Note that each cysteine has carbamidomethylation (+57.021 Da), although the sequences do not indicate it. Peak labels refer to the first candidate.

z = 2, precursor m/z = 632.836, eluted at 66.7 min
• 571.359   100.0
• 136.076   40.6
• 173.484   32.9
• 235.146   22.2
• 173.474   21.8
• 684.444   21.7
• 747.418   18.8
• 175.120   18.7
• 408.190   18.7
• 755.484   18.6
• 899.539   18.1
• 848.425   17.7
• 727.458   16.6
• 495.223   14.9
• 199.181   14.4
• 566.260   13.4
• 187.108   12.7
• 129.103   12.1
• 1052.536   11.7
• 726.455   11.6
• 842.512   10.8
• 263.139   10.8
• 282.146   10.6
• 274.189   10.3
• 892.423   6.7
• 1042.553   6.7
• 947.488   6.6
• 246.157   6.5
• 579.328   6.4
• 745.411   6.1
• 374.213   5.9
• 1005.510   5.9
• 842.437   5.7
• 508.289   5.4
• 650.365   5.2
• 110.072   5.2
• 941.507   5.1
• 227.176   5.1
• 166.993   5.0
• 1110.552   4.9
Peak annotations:
- y1 +R, 175.120
- y2 +V, 274.189
- y6, 726.455
- imm(H), 110.072
Sequences that fit:
- ADGSAHPLLEVR, probability 0.90
Modified residues: none; Chemical formula: C54H89N17O18; Explained intensity: 8%; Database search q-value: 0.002; Taxon: Nitratidesulfovibrio vulgaris; Observed mass: 1263.657 Da; Order taken from the database: A1-H6, P7-E10

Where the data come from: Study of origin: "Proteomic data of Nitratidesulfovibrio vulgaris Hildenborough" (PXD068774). Biological source: Nitratidesulfovibrio vulgaris str. Hildenborough. The sample: strain: Hildenborough DSM 644; material: whole cell pellet; treatment: no sulfamethoxazole; dose: 0 µM; medium: hydrogen, acetate, sulfate; time: day 31, late stationary phase; extract: tryptic digest of crude extract. Protease used: trypsin. Acquired on Orbitrap Fusion with HCD.